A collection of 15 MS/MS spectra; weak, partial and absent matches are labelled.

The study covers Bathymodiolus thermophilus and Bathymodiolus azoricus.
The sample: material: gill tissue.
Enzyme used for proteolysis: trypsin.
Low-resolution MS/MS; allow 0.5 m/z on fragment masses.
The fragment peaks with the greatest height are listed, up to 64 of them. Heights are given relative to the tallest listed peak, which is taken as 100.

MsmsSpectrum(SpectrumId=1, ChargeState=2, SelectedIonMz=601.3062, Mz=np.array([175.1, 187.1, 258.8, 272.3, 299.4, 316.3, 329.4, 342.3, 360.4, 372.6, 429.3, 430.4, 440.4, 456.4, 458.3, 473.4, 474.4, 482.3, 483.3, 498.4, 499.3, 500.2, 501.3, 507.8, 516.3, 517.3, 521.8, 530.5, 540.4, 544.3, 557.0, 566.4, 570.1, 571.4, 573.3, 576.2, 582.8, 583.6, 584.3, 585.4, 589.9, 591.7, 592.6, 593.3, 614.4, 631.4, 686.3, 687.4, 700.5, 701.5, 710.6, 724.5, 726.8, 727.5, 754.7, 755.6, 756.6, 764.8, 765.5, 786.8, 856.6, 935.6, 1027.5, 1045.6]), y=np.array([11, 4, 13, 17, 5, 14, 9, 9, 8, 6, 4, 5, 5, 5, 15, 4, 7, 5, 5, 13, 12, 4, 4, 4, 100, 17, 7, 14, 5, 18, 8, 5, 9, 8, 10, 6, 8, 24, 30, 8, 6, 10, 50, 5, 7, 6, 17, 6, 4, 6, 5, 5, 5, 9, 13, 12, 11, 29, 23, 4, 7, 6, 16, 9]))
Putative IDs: unidentified
Observed mass: 1200.598 Da

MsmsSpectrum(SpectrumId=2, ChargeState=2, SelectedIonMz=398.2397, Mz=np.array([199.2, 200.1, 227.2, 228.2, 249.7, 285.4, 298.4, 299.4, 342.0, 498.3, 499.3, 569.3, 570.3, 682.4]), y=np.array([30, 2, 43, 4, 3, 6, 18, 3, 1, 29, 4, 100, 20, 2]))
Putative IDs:
1. IIAPPER (0.80)
Observed mass: 794.465 Da
Peak annotations:
199.2  a_2
227.2  b_2
249.7  y_4(2+)
285.4  y_5(2+)
298.4  b_3
498.3  y_4
499.3  y_4 M+1
569.3  y_5
570.3  y_5 M+1
682.4  y_6

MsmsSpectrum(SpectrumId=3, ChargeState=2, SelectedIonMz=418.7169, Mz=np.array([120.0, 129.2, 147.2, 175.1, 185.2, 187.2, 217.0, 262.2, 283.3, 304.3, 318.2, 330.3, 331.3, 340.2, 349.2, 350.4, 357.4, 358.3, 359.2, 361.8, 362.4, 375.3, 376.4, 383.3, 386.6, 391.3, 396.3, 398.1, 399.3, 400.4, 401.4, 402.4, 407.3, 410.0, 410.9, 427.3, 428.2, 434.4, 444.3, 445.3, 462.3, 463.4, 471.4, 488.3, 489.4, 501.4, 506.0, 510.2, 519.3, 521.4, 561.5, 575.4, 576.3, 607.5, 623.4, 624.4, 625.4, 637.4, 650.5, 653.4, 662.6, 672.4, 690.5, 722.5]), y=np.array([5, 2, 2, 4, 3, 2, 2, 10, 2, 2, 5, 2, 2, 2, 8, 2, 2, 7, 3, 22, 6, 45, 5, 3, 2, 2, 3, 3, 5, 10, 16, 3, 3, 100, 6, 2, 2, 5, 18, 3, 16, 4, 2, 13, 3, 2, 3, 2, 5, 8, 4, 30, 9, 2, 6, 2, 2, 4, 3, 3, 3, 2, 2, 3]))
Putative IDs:
1. GGFSIGGNK (0.98)
Modifications: none
Matched intensity: 68%
Observed mass: 835.419 Da
Peak annotations:
129.2  y_1-H2O
262.2  b_3
318.2  y_3
349.2  b_4
350.4  b_4 M+1
358.3  y_4-NH3
361.8  y_7(2+)
375.3  y_4
376.4  y_4 M+1
410.0  parent-H2O(2+)
444.3  b_5-H2O
445.3  b_5-H2O M+1
462.3  b_5
463.4  b_5 M+1
488.3  y_5
489.4  y_5 M+1
519.3  b_6
575.4  y_6
576.3  b_7
672.4  b_8-H2O
722.5  y_7

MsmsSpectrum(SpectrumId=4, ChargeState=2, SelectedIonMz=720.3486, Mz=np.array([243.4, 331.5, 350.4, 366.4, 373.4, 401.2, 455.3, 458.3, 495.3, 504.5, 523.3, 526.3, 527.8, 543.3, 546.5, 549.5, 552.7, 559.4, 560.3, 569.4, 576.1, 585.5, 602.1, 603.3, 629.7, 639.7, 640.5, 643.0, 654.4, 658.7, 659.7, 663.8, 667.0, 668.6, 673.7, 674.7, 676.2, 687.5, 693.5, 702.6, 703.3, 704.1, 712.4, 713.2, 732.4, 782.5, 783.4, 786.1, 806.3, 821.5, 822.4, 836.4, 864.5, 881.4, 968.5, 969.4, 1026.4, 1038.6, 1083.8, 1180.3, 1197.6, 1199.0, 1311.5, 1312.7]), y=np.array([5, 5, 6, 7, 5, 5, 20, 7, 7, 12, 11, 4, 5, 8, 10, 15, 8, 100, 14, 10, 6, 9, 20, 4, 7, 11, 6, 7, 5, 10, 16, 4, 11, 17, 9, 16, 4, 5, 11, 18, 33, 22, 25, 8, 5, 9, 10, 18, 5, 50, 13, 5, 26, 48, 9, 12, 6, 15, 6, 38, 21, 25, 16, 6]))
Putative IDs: unidentified
Observed mass: 1438.683 Da

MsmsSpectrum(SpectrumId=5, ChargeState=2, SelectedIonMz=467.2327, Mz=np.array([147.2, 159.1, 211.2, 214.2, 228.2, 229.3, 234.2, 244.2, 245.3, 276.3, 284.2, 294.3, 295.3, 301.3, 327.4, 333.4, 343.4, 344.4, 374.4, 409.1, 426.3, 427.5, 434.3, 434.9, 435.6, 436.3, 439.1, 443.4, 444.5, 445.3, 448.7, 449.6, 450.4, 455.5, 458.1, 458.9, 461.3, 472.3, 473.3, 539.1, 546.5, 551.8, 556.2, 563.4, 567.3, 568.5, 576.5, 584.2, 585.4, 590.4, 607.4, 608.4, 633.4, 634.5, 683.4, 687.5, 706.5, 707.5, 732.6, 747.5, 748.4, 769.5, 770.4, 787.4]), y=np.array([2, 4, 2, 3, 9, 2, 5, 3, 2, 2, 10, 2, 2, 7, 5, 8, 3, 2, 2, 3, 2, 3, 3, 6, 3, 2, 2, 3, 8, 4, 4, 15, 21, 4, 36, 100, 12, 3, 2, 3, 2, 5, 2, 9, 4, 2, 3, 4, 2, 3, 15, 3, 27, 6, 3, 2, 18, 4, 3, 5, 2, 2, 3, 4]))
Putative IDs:
1. WNGGWVSK (0.85)
Modifications: none
Matched intensity: 28%
Observed mass: 932.451 Da
Peak annotations:
147.2  y_1
234.2  y_2
284.2  b_2-NH3
301.3  b_2
333.4  y_3
458.1  parent-H2O(2+)
576.5  y_5
633.4  y_6
634.5  y_6 M+1
683.4  b_6-NH3
747.5  y_7
748.4  y_7 M+1
769.5  b_7-H2O
770.4  b_7-NH3
787.4  b_7

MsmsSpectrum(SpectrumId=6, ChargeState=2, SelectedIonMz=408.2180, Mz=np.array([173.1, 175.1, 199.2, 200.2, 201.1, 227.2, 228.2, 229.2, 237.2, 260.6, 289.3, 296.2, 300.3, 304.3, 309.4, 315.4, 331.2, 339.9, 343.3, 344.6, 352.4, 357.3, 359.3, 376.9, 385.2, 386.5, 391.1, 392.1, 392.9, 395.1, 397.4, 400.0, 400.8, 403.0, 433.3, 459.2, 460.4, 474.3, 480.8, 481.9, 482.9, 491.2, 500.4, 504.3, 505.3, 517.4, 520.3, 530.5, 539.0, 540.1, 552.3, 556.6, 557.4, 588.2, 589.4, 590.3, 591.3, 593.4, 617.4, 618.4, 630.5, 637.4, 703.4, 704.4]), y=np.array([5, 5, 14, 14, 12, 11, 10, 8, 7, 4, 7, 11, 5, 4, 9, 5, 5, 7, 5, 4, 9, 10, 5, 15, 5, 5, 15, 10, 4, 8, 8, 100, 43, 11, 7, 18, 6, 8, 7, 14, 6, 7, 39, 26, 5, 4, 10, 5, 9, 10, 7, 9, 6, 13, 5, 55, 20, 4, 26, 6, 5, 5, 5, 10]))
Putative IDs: no confident match
Observed mass: 814.421 Da

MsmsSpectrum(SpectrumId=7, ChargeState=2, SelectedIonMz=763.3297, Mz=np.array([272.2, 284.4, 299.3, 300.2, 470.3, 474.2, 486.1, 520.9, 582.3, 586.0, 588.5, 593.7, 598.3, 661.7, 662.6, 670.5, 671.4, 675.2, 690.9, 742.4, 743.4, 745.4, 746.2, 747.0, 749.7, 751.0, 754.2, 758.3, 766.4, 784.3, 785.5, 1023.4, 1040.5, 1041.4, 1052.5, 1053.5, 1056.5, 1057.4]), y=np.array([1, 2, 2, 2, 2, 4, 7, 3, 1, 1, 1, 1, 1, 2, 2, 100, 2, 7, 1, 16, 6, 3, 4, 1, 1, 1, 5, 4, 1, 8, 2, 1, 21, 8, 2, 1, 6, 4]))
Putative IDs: unidentified
Observed mass: 1524.645 Da

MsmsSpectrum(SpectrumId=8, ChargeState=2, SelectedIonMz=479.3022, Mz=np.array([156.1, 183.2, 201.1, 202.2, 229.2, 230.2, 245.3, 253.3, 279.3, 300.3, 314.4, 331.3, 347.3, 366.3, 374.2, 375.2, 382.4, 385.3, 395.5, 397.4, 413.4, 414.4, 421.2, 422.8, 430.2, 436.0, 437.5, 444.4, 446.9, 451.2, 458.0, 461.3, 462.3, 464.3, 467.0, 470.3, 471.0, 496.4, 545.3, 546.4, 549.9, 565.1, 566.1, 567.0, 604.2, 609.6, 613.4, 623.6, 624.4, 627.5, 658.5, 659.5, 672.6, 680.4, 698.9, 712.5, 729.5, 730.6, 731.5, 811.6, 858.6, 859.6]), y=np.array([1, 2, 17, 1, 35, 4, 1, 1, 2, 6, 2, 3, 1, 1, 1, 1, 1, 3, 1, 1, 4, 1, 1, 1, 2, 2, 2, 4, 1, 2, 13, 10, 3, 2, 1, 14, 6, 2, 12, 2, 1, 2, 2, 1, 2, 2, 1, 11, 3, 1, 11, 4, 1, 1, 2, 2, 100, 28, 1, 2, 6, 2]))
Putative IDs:
1. VEALTLALK (0.99)
Modifications: none
Matched intensity: 71%
Observed mass: 956.590 Da
Peak annotations:
201.1  a_2
229.2  b_2
300.3  b_3
331.3  y_3
385.3  a_4
413.4  b_4
414.4  b_4 M+1
444.4  y_4
470.3  parent-H2O(2+)
496.4  b_5-H2O
545.3  y_5
546.4  y_5 M+1
658.5  y_6
659.5  y_6 M+1
729.5  y_7
730.6  y_7 M+1
858.6  y_8
859.6  y_8 M+1

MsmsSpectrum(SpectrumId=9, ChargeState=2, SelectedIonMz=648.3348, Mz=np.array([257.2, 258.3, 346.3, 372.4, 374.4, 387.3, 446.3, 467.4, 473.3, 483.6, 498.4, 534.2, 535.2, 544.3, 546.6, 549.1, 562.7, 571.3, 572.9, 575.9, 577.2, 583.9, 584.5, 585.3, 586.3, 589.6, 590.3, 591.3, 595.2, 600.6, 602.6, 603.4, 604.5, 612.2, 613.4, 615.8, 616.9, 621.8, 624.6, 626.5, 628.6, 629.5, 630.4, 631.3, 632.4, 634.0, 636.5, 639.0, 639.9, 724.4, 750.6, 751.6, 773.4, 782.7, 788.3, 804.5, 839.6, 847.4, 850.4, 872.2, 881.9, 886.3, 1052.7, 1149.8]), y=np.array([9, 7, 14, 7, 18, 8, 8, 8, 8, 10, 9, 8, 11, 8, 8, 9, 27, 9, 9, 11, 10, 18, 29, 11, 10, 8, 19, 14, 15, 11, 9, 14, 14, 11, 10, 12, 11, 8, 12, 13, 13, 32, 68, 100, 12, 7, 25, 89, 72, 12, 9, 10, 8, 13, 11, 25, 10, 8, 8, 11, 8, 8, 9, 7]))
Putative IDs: none found
Observed mass: 1294.655 Da

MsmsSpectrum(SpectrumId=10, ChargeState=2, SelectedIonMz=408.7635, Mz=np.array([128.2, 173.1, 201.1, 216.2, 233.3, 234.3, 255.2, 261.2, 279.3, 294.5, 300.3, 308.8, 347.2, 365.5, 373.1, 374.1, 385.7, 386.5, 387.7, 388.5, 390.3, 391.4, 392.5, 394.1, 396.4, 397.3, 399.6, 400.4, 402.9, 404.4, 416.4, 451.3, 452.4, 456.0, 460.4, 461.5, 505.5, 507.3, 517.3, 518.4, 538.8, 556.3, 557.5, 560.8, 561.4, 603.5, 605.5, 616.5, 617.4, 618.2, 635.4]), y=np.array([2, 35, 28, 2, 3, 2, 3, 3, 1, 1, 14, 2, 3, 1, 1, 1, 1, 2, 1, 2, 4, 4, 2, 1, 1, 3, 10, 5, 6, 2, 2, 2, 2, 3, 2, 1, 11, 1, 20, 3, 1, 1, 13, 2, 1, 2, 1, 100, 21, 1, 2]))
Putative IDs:
1. SIVLGLSK (0.90)
Modifications: none
Matched intensity: 70%
Observed mass: 815.512 Da
Peak annotations:
173.1  a_2
201.1  b_2
300.3  b_3
308.8  y_6(2+)
347.2  y_3
399.6  parent-H2O(2+)
517.3  y_5
518.4  y_5 M+1
616.5  y_6
617.4  y_6 M+1

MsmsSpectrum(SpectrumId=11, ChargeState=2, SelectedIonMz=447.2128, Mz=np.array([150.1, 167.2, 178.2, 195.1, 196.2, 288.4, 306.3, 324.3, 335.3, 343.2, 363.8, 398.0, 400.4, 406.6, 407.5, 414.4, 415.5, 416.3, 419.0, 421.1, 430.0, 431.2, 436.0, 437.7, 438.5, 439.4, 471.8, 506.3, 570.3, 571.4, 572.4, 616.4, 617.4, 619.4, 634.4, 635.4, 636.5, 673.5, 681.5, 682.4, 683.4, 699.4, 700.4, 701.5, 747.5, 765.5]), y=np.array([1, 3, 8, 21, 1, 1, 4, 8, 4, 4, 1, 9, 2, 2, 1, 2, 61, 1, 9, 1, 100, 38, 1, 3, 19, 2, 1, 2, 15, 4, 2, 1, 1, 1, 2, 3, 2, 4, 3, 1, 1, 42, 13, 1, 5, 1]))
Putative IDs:
1. GHEYM[Oxidation]LK (0.98)
Modifications: oxidation on M5
Matched intensity: 36%
Observed mass: 892.411 Da
Peak annotations:
167.2  a_2
195.1  b_2
306.3  b_3-H2O
324.3  b_3
419.0  y_6(2+)
438.5  parent-H2O(2+)
570.3  y_4
571.4  y_4 M+1
634.4  b_5
681.5  y_5-H2O
699.4  y_5
700.4  y_5 M+1
747.5  b_6

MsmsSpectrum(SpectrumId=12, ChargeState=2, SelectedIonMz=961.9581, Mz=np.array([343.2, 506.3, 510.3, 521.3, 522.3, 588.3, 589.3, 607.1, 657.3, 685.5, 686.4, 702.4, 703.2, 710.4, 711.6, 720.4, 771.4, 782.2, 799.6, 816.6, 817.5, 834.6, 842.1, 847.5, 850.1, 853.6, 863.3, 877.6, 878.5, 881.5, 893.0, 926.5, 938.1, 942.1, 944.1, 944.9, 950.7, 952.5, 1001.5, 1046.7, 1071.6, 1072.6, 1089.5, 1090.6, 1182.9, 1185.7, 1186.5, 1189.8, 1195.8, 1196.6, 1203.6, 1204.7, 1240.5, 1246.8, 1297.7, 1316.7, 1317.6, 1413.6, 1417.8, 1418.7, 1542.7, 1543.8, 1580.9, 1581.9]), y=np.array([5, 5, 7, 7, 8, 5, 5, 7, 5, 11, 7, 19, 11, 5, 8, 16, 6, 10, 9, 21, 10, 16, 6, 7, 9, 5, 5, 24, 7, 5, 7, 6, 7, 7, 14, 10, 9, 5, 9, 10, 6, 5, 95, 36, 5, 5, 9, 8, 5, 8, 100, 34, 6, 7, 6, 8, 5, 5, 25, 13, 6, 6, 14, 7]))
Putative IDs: no peptide assigned
Observed mass: 1921.902 Da

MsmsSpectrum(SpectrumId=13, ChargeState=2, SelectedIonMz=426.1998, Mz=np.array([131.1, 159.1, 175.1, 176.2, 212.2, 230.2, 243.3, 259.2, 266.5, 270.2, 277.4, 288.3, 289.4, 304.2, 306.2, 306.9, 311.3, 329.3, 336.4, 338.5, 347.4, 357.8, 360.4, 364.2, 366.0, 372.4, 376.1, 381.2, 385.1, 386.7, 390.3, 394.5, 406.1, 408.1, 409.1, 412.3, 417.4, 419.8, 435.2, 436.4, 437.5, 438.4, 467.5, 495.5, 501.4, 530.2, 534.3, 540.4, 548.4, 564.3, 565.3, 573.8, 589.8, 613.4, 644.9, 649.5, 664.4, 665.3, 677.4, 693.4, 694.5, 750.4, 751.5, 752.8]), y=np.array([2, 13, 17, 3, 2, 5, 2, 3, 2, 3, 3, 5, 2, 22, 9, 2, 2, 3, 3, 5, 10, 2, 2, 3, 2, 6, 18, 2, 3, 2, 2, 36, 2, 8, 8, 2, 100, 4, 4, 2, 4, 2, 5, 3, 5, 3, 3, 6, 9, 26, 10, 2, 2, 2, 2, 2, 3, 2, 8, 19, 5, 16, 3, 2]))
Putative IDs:
1. TGEM[Oxidation]IER (0.90)
Modifications: oxidation on M4
Matched intensity: 40%
Observed mass: 850.385 Da
Peak annotations:
159.1  b_2
175.1  y_1
270.2  b_3-H2O
288.3  b_3
304.2  y_2
347.4  y_5(2+)
376.1  y_6(2+)
435.2  b_4
548.4  b_5
564.3  y_4
565.3  y_4 M+1
677.4  b_6
693.4  y_5
694.5  y_5 M+1
750.4  y_6
751.5  y_6 M+1

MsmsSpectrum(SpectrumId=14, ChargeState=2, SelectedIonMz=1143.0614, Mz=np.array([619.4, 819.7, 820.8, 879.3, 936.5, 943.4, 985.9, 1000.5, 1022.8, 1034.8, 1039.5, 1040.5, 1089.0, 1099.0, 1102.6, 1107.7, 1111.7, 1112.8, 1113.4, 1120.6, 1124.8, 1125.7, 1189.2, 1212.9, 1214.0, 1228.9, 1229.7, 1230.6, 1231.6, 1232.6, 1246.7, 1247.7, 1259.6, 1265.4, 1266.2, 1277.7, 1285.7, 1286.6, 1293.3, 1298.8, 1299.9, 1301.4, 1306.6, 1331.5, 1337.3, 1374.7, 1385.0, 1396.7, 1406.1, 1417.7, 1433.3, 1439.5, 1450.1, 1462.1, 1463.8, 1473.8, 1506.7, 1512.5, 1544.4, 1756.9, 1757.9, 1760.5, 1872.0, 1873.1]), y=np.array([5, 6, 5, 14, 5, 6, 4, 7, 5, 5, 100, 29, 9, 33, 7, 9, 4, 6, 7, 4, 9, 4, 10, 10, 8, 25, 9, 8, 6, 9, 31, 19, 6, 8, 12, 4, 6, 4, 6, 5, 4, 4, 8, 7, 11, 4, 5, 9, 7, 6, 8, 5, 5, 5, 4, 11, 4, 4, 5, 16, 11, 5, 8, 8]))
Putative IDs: no confident match
Observed mass: 2284.108 Da

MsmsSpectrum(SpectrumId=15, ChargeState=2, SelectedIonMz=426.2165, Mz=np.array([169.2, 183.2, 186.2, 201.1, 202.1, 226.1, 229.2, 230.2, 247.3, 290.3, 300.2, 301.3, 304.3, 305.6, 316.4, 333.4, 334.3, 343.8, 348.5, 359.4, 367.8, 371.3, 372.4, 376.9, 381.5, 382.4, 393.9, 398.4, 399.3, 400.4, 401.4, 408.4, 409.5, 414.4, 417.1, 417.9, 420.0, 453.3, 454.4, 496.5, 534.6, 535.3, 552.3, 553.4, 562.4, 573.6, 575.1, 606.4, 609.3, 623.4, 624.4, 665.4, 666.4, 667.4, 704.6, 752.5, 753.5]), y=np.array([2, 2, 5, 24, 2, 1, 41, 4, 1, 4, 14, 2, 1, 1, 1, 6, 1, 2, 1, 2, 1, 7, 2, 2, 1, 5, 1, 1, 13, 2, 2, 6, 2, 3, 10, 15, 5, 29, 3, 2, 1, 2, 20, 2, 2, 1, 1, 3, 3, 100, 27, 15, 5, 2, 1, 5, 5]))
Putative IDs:
1. VEAVYDR (0.85)
Modifications: none
Matched intensity: 72%
Observed mass: 850.418 Da
Peak annotations:
201.1  a_2
229.2  b_2
290.3  y_2
300.2  b_3
371.3  a_4
376.9  y_6(2+)
399.3  b_4
400.4  b_4 M+1
417.1  parent-H2O(2+)
453.3  y_3
454.4  y_3 M+1
552.3  y_4
553.4  y_4 M+1
606.4  y_5-NH3
623.4  y_5
624.4  y_5 M+1
752.5  y_6